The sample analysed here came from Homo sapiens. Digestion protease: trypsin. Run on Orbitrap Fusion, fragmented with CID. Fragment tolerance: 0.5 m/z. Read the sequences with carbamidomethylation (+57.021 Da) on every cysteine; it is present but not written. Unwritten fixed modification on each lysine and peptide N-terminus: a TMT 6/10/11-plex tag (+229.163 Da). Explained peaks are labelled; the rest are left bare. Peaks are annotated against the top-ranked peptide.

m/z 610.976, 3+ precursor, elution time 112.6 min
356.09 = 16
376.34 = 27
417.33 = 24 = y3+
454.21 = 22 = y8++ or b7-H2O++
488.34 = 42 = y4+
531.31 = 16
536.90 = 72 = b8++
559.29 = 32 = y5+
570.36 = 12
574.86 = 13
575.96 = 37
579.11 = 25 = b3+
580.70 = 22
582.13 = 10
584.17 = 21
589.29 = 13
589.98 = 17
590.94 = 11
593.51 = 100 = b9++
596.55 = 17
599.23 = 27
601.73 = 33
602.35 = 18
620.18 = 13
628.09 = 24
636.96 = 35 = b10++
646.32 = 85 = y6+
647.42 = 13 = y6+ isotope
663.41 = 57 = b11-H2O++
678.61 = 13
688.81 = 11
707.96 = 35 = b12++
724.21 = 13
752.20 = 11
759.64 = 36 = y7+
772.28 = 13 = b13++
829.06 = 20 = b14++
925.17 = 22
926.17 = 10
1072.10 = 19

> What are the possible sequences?
YDADSSGFISAAELR
Match confidence: 99%

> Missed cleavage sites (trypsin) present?
Zero.

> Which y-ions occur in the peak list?
y3, y4, y5, y6 and y7.

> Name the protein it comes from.
Secretagogin (SCGN, O76038), residues 117 to 131.